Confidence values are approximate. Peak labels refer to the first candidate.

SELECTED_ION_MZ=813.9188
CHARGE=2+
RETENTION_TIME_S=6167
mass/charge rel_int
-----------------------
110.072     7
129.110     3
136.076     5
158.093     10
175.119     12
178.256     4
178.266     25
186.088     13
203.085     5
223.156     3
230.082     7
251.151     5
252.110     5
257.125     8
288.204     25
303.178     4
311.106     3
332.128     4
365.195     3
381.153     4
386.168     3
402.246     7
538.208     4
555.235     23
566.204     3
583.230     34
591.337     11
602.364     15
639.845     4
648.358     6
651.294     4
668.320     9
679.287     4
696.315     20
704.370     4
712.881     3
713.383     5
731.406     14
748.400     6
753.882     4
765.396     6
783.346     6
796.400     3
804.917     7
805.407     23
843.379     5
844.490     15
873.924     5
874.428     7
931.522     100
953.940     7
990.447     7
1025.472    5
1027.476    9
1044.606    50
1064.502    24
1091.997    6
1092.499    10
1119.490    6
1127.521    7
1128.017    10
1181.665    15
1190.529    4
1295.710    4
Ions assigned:
110.072: imm(H)
158.093: y1-NH3+
175.119: y1+
203.085: b2+
223.156: internal HI-CO
251.151: internal HI
252.110: internal NH
303.178: y2+
332.128: b3+
365.195: internal NHI
381.153: internal ENH
402.246: y3+
555.235: a5+
566.204: b5-NH3+
583.230: b5+
591.337: y10++
602.364: y5+
639.845: y11-NH3++
648.358: y11++
668.320: a6+
679.287: b6-NH3+
696.315: b6+
704.370: y12-NH3++
712.881: y12++
713.383: y12++ isotope
731.406: y6+
748.400: y13++
783.346: b7+
804.917: prec-H2O++
805.407: prec-NH3++
844.490: y7+
931.522: y8+
1025.472: b9+
1044.606: y9+
1181.665: y10+
1295.710: y11+
Putative IDs:
1) MAENHISLESIVQR: 0.99
Elemental formula: C68H115N21O23S
Theoretical neutral mass: 1625.8195 Da
Error: +2.2 ppm
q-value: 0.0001
From protein: Homoserine dehydrogenase (thrA, Q2K917)
Protein positions: 374-387
Residues the ladder does not order: S10-I11

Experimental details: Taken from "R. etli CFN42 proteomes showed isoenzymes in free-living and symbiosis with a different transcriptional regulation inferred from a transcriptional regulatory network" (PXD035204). Sample source (organism): Rhizobium etli CFN 42. Sample conditions: strain: CFN42; material: free-living cells; setting: free-living culture; time: 6 h growth; medium: minimal medium with ammonium chloride and succinate. Peptides were generated by digestion with trypsin. Data were collected with HCD fragmentation on LTQ.